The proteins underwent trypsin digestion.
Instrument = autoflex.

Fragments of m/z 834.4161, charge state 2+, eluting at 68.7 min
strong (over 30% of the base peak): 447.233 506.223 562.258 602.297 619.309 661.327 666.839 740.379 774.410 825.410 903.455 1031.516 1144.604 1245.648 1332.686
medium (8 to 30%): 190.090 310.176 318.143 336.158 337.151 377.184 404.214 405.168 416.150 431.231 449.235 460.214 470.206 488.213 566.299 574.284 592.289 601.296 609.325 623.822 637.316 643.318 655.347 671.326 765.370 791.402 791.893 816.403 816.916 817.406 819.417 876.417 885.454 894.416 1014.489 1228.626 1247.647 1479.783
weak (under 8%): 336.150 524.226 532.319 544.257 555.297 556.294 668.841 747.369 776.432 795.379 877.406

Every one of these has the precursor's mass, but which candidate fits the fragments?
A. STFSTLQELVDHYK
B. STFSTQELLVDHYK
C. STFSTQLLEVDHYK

(A)
For the b and y ions, the match counts are 17 for A, 13 for B and 13 for C.

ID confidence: 0.99
Peak assignments: 310.176 = y2+, 318.143 = b3-H2O+, 336.158 = b3+, 447.233 = y3+, 449.235 = int FSTL, 506.223 = b5-H2O+, 524.226 = b5+, 544.257 = y4-H2O+, 562.258 = y4+, 609.325 = a6+, 619.309 = b6-H2O+, 637.316 = b6+, 643.318 = y5-H2O+, 661.327 = y5+, 666.839 = y11++, 671.326 = b12-NH3++, 740.379 = y12++, 747.369 = b7-H2O+, 765.370 = b7+, 774.410 = y6+, 825.410 = p-H2O++, 876.417 = b8-H2O+, 877.406 = b8-NH3+, 885.454 = y7-H2O+, 894.416 = b8+, 903.455 = y7+, 1014.489 = y8-NH3+, 1031.516 = y8+, 1144.604 = y9+, 1228.626 = y10-NH3+, 1245.648 = y10+, 1332.686 = y11+